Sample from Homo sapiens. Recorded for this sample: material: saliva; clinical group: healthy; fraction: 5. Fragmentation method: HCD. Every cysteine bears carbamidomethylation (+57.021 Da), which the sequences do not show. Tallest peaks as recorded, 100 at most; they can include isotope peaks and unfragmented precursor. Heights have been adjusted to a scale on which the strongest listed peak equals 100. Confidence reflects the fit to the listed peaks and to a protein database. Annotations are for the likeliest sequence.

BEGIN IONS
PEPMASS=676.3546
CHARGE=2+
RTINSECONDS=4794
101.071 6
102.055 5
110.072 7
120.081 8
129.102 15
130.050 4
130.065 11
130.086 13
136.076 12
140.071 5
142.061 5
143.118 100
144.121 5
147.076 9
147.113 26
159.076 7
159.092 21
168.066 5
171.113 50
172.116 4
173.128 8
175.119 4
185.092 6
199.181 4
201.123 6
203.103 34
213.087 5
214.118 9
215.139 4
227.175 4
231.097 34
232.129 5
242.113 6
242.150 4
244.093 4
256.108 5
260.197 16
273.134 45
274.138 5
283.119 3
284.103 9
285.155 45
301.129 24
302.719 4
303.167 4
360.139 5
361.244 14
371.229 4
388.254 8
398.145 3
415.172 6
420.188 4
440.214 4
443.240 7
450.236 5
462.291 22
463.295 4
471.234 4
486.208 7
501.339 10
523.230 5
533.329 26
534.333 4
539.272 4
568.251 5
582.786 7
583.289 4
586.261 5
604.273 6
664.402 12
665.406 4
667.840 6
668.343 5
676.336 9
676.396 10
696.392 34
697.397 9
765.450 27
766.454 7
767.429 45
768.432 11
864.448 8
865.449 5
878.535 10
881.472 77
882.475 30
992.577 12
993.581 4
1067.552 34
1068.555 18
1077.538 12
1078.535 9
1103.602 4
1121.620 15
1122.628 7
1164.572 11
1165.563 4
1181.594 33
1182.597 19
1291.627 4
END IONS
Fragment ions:
mz,ion
129.102,y1-18
130.086,y1-17
136.076,imm. Y
143.118,a2
144.121,a2 iso1
147.113,y1
159.092,imm. W
171.113,b2
172.116,b2 iso1
185.092,TT-18 internal
203.103,TT internal
214.118,VN internal
215.139,TI internal
260.197,y2
273.134,NW-28 internal
274.138,ATT internal
285.155,b3
301.129,NW internal
361.244,y3
415.172,NWN internal
420.188,NAYA internal
443.240,a4
462.291,y4
463.295,y4 iso1
471.234,b4
486.208,NWNA internal
533.329,y5
534.333,y5 iso1
568.251,b5-17
582.786,y10-17(2+)
583.289,y10-17(2+) iso1
667.840,precursor-17(2+)
668.343,precursor-17(2+) iso1
696.392,y6
697.397,y6 iso1
767.429,y7
768.432,y7 iso1
864.448,y8-17
865.449,y8-17 iso1
881.472,y8
882.475,y8 iso1
1067.552,y9
1068.555,y9 iso1
1164.572,y10-17
1181.594,y10
1182.597,y10 iso1
Proposed sequence: AVNWNAYATTIK (prob. 0.99)
Modifications: none
Calculated monoisotopic mass: 1350.6932 Da
Precursor error: +1.1 ppm
Explained intensity: 69%
Cleavages seen: 10 of 11
Observed mass: 1350.695 Da
Order taken from the database: A1-V2